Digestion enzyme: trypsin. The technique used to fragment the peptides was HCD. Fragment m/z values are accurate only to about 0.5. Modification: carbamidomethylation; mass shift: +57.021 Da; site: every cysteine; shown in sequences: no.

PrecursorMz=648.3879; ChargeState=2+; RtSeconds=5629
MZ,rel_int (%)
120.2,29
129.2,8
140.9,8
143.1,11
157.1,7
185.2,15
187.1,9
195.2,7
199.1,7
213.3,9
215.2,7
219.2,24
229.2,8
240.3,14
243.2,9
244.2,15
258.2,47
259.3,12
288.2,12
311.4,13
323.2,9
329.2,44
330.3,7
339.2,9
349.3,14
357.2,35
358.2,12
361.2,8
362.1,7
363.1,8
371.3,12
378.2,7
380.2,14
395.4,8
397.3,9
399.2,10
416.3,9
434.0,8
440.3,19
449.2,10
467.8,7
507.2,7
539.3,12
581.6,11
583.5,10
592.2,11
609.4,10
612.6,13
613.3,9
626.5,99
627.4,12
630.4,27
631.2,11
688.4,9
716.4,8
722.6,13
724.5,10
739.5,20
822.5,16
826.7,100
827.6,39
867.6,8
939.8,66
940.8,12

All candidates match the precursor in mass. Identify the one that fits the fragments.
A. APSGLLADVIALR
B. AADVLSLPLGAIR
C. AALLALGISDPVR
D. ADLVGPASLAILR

Chosen: B (AADVLSLPLGAIR).

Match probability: 99%
Peak annotations: b2 at 143.1, y1-H2O at 157.1, b3 at 258.2, y2 at 288.2, a4 at 329.2, b4-H2O at 339.2, b4 at 357.2, b4 13C at 358.2, y4-NH3 at 399.2, y4 at 416.3, b6-H2O at 539.3, y6-NH3 at 609.4, y6 at 626.5, y6 13C at 627.4, y7 at 739.5, y8 at 826.7, y8 13C at 827.6, y9 at 939.8, y9 13C at 940.8